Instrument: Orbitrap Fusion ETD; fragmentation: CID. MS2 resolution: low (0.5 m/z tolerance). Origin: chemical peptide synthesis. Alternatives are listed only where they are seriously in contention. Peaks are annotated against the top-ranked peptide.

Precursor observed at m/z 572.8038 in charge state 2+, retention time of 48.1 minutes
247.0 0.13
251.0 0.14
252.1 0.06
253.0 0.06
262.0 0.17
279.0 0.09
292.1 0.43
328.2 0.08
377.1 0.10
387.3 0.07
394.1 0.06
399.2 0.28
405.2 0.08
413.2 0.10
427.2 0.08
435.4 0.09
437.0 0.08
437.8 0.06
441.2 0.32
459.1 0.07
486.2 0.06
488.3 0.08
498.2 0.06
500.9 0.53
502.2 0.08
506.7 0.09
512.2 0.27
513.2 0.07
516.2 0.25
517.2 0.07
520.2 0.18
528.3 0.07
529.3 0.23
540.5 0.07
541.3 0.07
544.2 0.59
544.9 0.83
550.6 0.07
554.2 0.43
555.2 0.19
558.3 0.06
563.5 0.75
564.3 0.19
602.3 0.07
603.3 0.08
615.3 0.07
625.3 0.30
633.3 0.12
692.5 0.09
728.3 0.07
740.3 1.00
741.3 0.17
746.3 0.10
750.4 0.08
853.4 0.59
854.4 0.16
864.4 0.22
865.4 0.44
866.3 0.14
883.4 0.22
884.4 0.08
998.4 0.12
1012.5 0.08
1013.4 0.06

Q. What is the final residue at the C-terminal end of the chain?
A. K (lysine).

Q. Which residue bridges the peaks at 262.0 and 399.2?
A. Measured gap 137.2 versus residue mass 137.1: a match to histidine (H).

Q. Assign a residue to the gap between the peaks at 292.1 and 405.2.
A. Gap 113.1: leucine or isoleucine (L/I), residue mass 113.1.

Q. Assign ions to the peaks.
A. y2+ 262.0 | y3+ 399.2 | y4+ 512.2 | y5+ 625.3 | y6+ 740.3 | y7+ 853.4 | y7++ 427.2 | y8++ 500.9 | y9++ 529.3 | b3+ 292.1 | b4+ 405.2 | b5+ 520.2 | b6+ 633.3 | b7+ 746.3 | b8+ 883.4 | b9+ 998.4 | b4-H2O+ 387.3 | b5-H2O+ 502.2 | b6-H2O+ 615.3 | b7-H2O+ 728.3 | b8-H2O+ 865.4 | a4+ 377.1 | prec-H2O++ 563.5 | y4+ M+1 513.2 | y6+ M+1 741.3 | y7+ M+1 854.4 | b8-H2O+ M+1 866.3 | b8+ M+1 884.4

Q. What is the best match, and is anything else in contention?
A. SGFIDLLHDK, probability 0.99

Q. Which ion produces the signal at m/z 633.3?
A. m/z 633.3 is b6+: the first 6 residues (SGFIDL), charge 1+.

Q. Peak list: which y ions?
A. y2, y3, y4, y5, y6, y7, y8 and y9.

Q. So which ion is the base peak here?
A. m/z 740.3 is labelled y6+, which refers to the last 6 residues (DLLHDK), charge 1+.

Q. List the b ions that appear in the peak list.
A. b3, b4, b5, b6, b7, b8 and b9.